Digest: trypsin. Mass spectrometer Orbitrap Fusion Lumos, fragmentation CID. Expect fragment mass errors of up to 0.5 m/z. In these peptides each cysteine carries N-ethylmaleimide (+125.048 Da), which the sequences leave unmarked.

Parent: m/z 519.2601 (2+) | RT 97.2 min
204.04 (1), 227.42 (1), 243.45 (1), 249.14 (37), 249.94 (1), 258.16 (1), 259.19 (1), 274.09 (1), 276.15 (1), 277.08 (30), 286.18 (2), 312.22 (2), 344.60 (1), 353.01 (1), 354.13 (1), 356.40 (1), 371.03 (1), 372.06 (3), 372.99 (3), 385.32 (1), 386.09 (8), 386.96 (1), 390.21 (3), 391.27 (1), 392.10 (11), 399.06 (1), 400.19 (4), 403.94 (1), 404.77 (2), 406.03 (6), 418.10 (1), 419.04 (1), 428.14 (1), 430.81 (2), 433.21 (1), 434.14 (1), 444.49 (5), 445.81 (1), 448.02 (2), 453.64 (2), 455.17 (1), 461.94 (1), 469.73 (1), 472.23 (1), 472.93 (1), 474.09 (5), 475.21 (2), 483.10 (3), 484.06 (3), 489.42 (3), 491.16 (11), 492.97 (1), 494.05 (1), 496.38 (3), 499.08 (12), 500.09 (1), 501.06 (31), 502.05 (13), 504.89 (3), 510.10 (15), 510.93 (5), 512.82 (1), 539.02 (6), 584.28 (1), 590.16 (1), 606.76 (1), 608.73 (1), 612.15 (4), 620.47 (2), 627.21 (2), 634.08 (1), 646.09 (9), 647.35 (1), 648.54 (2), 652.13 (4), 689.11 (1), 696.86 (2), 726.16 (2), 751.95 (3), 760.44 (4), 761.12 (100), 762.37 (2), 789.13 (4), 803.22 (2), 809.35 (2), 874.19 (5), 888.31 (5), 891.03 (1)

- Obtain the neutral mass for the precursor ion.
  (m/z − 1.00728) × 2 = 1036.506 Da.

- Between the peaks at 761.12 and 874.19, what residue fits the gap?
  Gap: 113.07 | Match: leucine or isoleucine (L/I) | Residue mass: 113.08

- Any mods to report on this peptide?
  Negative.

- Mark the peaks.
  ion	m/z
y2 or a2	249.14
b2	277.08
y3	386.09
y3 isotope	386.96
b3	392.10
y4	499.08
y4 isotope	500.09
precursor-H2O 2+	510.10
b4	539.02
y5	646.09
b5	652.13
y6	761.12
b6	789.13
y7	874.19
b7	888.31

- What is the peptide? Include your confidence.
  YLDFIHVM
Est. probability: 99%

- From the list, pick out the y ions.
  y3, y4, y5, y6 and y7.